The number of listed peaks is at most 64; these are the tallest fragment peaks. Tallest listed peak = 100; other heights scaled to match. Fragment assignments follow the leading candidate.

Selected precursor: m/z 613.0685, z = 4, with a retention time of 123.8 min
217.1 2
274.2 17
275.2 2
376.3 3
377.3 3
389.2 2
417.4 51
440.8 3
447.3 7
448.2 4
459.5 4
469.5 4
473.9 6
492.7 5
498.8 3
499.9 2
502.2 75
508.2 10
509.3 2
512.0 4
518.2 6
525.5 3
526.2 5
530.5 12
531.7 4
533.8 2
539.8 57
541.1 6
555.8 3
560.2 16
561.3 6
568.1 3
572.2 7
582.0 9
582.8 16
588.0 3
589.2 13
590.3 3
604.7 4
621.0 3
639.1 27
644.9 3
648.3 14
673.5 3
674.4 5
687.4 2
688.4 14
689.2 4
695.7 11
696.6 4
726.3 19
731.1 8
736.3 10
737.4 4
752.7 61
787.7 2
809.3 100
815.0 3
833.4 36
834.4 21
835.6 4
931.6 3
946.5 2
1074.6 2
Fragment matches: 809.3 b11^2; 502.2 b10^3; 752.7 b10^2; 539.8 b11^3; 417.4 y7^2; 833.4 y7; 834.4 y7 isotope; 726.3 b16^3; 274.2 y2; 688.4 b9^2; 648.3 y16^3; 589.2 y5; 508.2 b2; 736.3 y6; 582.0 b7^2; 518.2 y4; 737.4 y6 isotope; 590.3 y5 isotope; 946.5 y8; 389.2 y3; 1074.6 y9; 509.3 b2 isotope
Ranked matches:
1) [TMT6plex]-YDYHAFHIVQLPFAEDVR	secure
PTMs: a TMT 6/10/11-plex tag on the N-terminus
Formula: C113[13C]4H166N27[15N]O30
Precursor error: +0.8 ppm
Matched intensity: 70%
Bond coverage: 10 of 17
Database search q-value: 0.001
Species: Paratrimastix pyriformis
Observed mass: 2448.245 Da
Order taken from the database: Y1-D2, Y3-H7, I8-V9, V17-R18

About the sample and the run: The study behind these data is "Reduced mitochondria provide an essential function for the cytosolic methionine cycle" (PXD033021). The sample material stems from Paratrimastix pyriformis. Recorded for this sample: material: cells; tmt channels: differential centrifugation subcellular fractions (LOPIT). The proteins underwent trypsin digestion. The instrument was Orbitrap Fusion, and the fragmentation method was CID. Fragment m/z values are accurate only to about 0.5.